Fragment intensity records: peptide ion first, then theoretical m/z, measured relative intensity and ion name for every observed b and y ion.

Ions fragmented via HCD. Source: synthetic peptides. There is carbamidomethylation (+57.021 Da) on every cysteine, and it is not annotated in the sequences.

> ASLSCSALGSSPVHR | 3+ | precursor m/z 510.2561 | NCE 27
159.076 22 b2+
175.119 11 y1+
254.653 12 y4++
272.160 4 b3+
298.169 8 y5++
312.178 6 y2+
341.685 3 y6++
359.193 6 b4+
370.196 9 y7++
411.246 2 y3+
426.738 6 y8++
462.257 5 y9++
505.773 16 y10++
508.299 34 y4+
519.223 6 b5+
585.788 41 y11++
595.331 12 y5+
629.304 100 y12++
682.363 15 y6+
685.846 39 y13++
729.362 14 y14++
739.385 59 y7+
852.469 21 y8+
923.506 7 y9+
1010.538 9 y10+

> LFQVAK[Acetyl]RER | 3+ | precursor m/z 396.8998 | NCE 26
175.119 3 y1+
261.160 4 b2+
351.206 5 y5++
400.741 19 y6++
464.770 100 y7++
538.304 91 y8++

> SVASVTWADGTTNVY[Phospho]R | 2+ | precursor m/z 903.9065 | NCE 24
175.119 13 y1+
187.108 23 b2+
258.145 18 b3+
345.177 22 b4+
418.149 14 y2+
444.245 9 b5+
545.293 20 b6+
631.260 13 y4+
682.288 10 y11++
732.308 21 y5+
810.856 12 y14++
890.377 54 y7+
1005.404 72 y8+
1076.441 100 y9+
1262.520 64 y10+
1363.568 95 y11+

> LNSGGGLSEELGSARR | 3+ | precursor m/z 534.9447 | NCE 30
175.119 3 y1+
228.134 14 b2+
315.166 3 b3+
330.201 1 y6++
394.722 1 y7++
459.244 2 y8++
502.760 9 y9++
559.302 5 y10++
587.812 10 y11++
616.323 25 y12++
644.834 31 y13++
688.350 100 y14++
745.371 49 y15++

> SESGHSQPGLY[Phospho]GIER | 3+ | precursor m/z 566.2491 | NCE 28
175.119 8 y1+
217.082 20 b2+
304.162 8 y2+
415.694 17 y6++
434.183 10 b9++
474.267 21 y4+
490.725 6 b10++
492.731 100 y8++
585.226 2 b6+
697.317 2 y12++
713.285 27 b7+
717.297 60 y5+
740.833 41 y13++
830.381 20 y6+
867.359 21 b9+
887.402 23 y7+
984.455 30 y8+
1199.546 4 y10+